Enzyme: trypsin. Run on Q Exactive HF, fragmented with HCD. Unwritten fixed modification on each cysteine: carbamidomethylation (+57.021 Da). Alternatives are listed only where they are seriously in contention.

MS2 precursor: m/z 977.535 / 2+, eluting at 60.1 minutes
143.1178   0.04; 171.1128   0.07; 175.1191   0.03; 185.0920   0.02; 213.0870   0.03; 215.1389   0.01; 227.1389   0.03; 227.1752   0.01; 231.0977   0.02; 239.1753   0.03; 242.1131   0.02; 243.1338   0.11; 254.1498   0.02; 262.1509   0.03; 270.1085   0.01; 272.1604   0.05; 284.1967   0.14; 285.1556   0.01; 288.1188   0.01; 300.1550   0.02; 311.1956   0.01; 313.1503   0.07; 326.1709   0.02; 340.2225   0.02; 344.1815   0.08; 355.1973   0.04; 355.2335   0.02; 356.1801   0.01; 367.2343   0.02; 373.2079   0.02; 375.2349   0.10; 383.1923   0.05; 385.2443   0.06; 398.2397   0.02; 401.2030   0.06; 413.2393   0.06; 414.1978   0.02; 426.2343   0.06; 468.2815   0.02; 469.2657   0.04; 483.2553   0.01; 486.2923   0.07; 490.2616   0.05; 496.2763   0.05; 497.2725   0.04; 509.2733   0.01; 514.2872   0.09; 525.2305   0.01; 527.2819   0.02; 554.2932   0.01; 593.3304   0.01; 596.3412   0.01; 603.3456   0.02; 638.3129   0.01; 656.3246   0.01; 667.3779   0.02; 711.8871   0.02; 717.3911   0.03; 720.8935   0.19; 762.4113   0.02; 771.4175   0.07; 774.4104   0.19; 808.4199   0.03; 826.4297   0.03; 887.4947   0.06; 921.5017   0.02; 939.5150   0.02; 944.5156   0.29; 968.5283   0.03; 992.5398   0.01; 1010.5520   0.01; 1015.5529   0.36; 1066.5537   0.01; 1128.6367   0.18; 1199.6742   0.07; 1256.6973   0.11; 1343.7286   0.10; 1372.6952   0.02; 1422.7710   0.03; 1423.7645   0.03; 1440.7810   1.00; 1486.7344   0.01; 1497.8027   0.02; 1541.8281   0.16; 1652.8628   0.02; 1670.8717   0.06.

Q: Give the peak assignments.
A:
175.1191 → y1 +R
262.1509 → y2 +S
375.2349 → y3 +L
490.2616 → y4 +D
603.3456 → y5 +L
717.3911 → y6 +N
774.4104 → y7 +G
887.4947 → y8 +L
944.5156 → y9 +G
1015.5529 → y10 +A
1128.6367 → y11 +I
1199.6742 → y12 +A
1256.6973 → y13 +G
1343.7286 → y14 +S
1440.7810 → y15 +P
720.8935 → y15^2
1541.8281 → y16 +T
771.4175 → y16^2
1670.8717 → y17 +E
171.1128 → b2 +GL
284.1967 → b3 +L
413.2393 → b4 +E
514.2872 → b5 +T
826.4297 → b9
939.5150 → b10 +I
1010.5520 → b11 +A
1422.7710 → y15-18
1423.7645 → y15-17
711.8871 → y15-18^2
762.4113 → y16-18^2
1652.8628 → y17-18
496.2763 → b5-18
593.3304 → b6-18
808.4199 → b9-18
921.5017 → b10-18
992.5398 → b11-18
143.1178 → a2
385.2443 → a4
486.2923 → a5
968.5283 → p-18^2
185.0920 → PS internal
213.0870 → ET-18 internal
215.1389 → LE-28 internal
227.1752 → LL internal
231.0977 → ET internal
242.1131 → PSG internal
243.1338 → LE internal
285.1556 → LGN internal
313.1503 → PSGA internal
326.1709 → LET-18 internal
344.1815 → LET internal
355.2335 → IAGL internal
398.2397 → LGNL internal
426.2343 → PSGAI internal
497.2725 → PSGAIA internal

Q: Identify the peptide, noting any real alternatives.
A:
1. GLLETPSGAIAGLGNLDLSR	99%

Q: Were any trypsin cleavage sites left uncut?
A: There are none.

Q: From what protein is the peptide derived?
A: Bifunctional NAD(P)H-hydrate repair enzyme Nnr (nnr, P74217), residues 305 to 324.

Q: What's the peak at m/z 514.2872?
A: The ion at m/z 514.2872 is b5, corresponding to the first 5 residues (GLLET), charge 1+.